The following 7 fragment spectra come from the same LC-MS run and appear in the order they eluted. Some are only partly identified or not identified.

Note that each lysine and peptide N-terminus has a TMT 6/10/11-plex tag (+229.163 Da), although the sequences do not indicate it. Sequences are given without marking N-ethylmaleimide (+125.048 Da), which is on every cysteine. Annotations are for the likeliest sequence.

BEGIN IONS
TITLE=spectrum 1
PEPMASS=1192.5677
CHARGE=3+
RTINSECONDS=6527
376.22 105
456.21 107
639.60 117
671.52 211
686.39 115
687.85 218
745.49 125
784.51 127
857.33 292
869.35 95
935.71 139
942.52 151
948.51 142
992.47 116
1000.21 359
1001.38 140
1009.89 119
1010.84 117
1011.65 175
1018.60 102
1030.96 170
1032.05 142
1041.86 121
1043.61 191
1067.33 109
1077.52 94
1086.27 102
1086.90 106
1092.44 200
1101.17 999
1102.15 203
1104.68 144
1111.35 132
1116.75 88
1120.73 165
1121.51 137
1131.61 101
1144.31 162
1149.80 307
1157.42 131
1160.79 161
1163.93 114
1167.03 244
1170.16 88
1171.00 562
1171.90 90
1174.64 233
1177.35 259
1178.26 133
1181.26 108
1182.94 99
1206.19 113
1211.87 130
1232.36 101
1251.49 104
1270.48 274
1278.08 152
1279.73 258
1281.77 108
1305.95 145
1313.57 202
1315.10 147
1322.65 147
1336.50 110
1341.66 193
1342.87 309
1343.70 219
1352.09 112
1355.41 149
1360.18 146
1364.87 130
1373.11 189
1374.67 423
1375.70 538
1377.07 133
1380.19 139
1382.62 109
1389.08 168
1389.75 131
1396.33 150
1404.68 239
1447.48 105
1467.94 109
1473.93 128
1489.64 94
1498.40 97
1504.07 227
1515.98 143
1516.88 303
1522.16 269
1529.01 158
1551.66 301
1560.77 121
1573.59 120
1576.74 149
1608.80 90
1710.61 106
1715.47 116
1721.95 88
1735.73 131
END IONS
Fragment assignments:
456.21 → y4
784.51 → y8
1018.60 → y10
1374.67 → y14
1489.64 → y15
745.49 → y15^2
1576.74 → y16
686.39 → b3
857.33 → b11^2
942.52 → b13^2
1000.21 → b14^2
1043.61 → b15^2
1101.17 → b16^2
1149.80 → b17^2
1396.33 → b22^2
1608.80 → b27^2
Candidate: LCDSEAHVCFEGLDSDPTGTAYGASIPLAR at M+1
Conf.: probable, 90%
Other candidates: none found
Mods: only the fixed ones | Share of listed intensity explained: 22% | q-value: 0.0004 | Protein match: Sulfite oxidase, mitochondrial (Suox, Q8R086)

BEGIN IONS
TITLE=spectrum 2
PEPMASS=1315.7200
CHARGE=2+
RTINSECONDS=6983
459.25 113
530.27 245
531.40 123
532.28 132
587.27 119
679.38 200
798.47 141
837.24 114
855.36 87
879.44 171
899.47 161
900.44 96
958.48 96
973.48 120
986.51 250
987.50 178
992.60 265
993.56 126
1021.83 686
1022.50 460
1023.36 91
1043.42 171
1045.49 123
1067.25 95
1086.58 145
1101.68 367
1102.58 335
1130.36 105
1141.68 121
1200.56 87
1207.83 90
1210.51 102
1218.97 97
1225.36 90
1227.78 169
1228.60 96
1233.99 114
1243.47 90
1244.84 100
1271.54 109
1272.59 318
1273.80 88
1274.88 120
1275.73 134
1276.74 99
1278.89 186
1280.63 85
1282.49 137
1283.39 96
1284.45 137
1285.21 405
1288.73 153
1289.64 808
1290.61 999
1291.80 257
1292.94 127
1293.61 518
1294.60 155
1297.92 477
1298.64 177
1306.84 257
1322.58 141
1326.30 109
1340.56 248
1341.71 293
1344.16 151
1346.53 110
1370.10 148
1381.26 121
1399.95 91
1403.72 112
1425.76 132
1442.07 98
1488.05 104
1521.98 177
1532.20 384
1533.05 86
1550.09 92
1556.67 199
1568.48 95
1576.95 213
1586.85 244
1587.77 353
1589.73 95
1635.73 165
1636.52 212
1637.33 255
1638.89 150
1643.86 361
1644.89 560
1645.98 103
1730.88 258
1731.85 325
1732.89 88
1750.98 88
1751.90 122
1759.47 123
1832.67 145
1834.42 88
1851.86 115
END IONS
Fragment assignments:
532.28 → y4
679.38 → y5
879.44 → y7
992.60 → y8
1289.64 → y11
1586.85 → y14
1643.86 → y15
1730.88 → y16
973.48 → y18^2
1021.83 → y19^2
459.25 → b2
530.27 → b3
587.27 → b4
798.47 → b6
899.47 → b7
986.51 → b8
1043.42 → b9
1340.56 → b12
1750.98 → b16
1851.86 → b17
1210.51 → b11-17
1322.58 → b12-18
958.48 → a8
900.44 → b7+i
987.50 → b8+i
993.56 → y8+i
1731.85 → y16+i
Candidate: TQAGPNTSGPSLPTVLTVFYPPR at M+1
Conf.: secure, 99%
Other candidates: none found
Mods: only the fixed ones | Share of listed intensity explained: 31% | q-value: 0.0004 | Protein match: Sialoadhesin (Siglec1, Q62230)

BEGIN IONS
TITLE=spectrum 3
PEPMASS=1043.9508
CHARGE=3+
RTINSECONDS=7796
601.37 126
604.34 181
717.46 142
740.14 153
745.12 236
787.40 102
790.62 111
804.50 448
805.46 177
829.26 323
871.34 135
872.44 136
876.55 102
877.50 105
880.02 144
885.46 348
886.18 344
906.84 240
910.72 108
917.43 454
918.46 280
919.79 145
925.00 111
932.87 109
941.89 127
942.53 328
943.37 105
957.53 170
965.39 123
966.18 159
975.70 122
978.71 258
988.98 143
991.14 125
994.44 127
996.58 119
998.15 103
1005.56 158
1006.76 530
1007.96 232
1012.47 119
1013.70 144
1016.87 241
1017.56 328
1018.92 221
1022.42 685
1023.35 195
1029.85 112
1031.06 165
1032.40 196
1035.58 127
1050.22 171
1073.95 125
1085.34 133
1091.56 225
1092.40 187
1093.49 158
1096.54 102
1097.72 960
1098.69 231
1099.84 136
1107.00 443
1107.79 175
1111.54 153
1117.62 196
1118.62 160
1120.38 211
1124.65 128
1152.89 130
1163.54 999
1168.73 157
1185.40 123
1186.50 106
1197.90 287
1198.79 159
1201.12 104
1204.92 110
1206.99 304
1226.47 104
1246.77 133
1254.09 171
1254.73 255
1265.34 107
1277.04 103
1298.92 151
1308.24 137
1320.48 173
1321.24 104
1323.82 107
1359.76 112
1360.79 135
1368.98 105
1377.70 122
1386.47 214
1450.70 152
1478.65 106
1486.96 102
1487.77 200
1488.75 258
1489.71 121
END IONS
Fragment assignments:
604.34 → y3
717.46 → y4
804.50 → y5
917.43 → y6
1117.62 → y8
1246.77 → y9
1359.76 → y10
601.37 → b3
1488.75 → b9
829.26 → b11^2
885.46 → b12^2
942.53 → b13^2
1006.76 → b14^2
1050.22 → b15^2
1107.00 → b16^2
1163.54 → b17^2
1206.99 → b18^2
1097.72 → b16-18^2
1320.48 → b20^2 or y20-18^2
805.46 → y5+i
918.46 → y6+i
1118.62 → y8+i
1489.71 → b9+i
Candidate: ELEFQKGPTPAILESLISINNK at M+1
Conf.: probable, 95%
Other candidates: none found
Mods: only the fixed ones | Share of listed intensity explained: 37% | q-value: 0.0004 | Protein match: Serine/threonine-protein kinase mTOR (Mtor, Q9JLN9)

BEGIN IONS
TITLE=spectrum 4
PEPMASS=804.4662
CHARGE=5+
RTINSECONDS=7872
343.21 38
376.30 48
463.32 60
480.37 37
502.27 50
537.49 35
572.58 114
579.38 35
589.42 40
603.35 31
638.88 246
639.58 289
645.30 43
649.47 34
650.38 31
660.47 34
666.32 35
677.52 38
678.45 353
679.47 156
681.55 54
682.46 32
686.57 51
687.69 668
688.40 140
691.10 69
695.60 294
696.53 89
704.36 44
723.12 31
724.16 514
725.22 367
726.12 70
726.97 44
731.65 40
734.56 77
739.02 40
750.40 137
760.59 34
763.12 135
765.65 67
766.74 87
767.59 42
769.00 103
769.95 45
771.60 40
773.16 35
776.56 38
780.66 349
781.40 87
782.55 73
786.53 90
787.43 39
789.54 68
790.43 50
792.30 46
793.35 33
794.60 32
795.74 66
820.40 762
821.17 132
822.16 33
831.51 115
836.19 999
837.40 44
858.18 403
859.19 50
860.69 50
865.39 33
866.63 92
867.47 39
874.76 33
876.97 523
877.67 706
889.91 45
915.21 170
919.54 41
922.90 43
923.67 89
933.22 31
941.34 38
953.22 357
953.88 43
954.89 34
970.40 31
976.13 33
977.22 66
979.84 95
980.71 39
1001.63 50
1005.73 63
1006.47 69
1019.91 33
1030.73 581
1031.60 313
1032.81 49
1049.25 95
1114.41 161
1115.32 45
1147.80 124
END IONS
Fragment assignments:
376.30 → y1
1030.73 → y13^2
763.12 → y15^3
820.40 → y17^3
858.18 → y18^3
876.97 → y19^3
953.22 → y21^3
343.21 → b1
480.37 → b2
579.38 → b3
678.45 → b4
638.88 → b10^2
695.60 → b11^2
724.16 → b12^2
780.66 → b13^2
866.63 → b15^2
979.84 → b17^2
679.47 → b4+i
Candidate: LHVVPVESADLGIGDLIPVDVNHLNICKPK at M+1
Conf.: probable, 95%
Other candidates: none found
Mods: only the fixed ones | Share of listed intensity explained: 39% | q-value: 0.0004 | Protein match: Protein SERAC1 (Serac1, Q3U213)

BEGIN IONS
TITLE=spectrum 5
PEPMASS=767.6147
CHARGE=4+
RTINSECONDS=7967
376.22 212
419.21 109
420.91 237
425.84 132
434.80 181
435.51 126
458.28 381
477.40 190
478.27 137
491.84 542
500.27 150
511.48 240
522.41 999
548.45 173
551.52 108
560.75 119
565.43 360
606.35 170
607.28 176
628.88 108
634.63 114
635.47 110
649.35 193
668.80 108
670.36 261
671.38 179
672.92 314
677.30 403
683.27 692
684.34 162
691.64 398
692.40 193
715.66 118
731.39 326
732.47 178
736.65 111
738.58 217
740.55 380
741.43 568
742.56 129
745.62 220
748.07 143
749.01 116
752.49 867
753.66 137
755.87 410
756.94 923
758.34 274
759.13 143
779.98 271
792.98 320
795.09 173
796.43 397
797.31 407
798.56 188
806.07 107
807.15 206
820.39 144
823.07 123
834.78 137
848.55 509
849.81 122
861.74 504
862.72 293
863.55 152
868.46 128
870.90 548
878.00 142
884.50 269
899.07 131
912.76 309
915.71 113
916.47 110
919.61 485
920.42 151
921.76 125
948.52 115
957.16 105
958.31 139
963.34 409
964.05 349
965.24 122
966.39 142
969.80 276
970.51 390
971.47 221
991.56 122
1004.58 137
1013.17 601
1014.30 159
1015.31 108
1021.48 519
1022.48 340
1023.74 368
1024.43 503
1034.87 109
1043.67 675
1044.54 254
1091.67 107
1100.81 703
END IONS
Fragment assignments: -
Candidate: none found

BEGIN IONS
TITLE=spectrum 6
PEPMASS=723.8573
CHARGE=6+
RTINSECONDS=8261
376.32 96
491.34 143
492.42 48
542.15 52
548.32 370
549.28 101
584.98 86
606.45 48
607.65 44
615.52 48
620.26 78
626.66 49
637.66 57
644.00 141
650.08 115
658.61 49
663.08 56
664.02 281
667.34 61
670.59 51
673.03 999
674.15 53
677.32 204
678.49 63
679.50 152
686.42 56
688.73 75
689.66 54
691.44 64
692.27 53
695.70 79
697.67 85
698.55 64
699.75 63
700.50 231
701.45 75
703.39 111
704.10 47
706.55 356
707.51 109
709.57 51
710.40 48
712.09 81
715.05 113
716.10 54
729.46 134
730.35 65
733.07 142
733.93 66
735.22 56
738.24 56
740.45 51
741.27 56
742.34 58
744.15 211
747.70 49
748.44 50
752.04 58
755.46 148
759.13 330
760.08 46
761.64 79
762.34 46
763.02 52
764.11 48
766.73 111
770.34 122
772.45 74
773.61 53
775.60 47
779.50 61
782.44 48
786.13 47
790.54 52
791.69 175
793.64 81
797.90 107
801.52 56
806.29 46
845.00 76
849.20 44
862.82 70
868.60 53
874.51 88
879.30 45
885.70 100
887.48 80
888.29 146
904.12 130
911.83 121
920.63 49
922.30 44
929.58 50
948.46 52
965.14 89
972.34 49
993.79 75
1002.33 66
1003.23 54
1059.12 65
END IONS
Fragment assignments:
376.32 → y1
491.34 → y2
548.32 → y3
677.32 → y4
790.54 → y5
791.69 → y13^2
904.12 → y15^2
887.48 → b6
874.51 → y6-17
755.46 → b5-17
492.42 → y2+i
549.28 → y3+i
678.49 → y4+i
Candidate: QAIDDDCNQTGQMTAGLLDWPQGTFASQVTLEGDK at M+1
Conf.: probable, 85%
Other candidates: none found
Mods: only the fixed ones | Share of listed intensity explained: 17% | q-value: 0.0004

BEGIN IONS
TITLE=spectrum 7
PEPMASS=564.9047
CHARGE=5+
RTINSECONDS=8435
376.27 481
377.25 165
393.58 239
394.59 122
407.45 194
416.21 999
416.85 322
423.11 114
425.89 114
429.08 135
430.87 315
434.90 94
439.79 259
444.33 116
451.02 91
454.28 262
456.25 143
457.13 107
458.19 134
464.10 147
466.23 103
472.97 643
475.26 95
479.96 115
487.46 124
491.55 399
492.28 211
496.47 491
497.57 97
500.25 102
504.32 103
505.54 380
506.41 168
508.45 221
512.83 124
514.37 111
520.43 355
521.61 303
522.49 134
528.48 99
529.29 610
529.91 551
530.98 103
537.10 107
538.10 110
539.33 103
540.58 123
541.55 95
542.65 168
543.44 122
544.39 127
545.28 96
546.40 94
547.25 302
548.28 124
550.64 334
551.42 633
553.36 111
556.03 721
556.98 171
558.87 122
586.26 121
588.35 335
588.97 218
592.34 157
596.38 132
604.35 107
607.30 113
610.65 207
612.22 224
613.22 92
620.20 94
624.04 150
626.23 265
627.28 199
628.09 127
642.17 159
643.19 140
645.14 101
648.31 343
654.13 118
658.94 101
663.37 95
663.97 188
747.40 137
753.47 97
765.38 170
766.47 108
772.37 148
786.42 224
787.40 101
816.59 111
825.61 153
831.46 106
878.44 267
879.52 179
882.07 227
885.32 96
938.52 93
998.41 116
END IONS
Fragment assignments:
376.27 → y1
505.54 → y2
592.34 → y3
663.37 → y4
831.46 → y6
416.21 → y6^2
472.97 → y7^2
529.29 → y8^2
492.28 → b2
765.38 → b5
878.44 → b6
825.61 → b12^2
882.07 → b13^2
938.52 → b14^2
377.25 → y1+i
506.41 → y2+i
766.47 → b5+i
879.52 → b6+i
Candidate: VYEGSILEADCDILIPAASEK at M+1
Conf.: secure, 99%
Other candidates: none found
Mods: only the fixed ones | Share of listed intensity explained: 26% | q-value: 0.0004 | Protein match: Glutamate dehydrogenase 1, mitochondrial (Glud1, P26443)

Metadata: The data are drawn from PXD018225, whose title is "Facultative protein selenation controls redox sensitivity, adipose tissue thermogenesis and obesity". The sample analysed here came from Mus musculus. Proteolytic enzyme: trypsin. How were the spectra acquired? On LTQ Orbitrap Velos, using CID. Fragment tolerance: 0.5 m/z.